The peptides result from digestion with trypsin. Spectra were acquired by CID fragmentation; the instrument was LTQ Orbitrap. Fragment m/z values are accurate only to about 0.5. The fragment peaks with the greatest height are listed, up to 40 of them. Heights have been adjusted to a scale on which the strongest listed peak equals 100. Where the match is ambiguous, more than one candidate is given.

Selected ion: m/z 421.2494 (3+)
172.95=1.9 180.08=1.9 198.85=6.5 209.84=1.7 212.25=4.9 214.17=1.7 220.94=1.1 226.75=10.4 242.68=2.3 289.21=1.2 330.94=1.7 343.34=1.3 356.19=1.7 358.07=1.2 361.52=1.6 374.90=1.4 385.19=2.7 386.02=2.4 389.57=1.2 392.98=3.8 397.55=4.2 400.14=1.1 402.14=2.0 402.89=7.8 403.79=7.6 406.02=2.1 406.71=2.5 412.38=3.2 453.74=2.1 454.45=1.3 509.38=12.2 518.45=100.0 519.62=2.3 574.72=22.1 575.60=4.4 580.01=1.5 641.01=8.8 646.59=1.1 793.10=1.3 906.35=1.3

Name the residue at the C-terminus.
K (lysine).

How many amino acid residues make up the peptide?
10 residues in total.

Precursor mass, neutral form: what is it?
M = (m/z − 1.00728) × 3 = 1260.726 Da.

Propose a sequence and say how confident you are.
LLELFNAWKK [high]

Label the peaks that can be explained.
397.55 (y6++) | 453.74 (y7++) | 518.45 (y8++) | 574.72 (y9++) | 509.38 (y8-H2O++)

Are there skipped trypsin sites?
1 altogether: after K9.

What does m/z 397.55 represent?
The signal at m/z 397.55 corresponds to y6++, namely the last 6 residues (FNAWKK), charge 2+.

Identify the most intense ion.
The ion y8++ gives the peak at m/z 518.45; it corresponds to the last 8 residues (ELFNAWKK), charge 2+.

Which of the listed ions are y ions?
y6, y7, y8 and y9.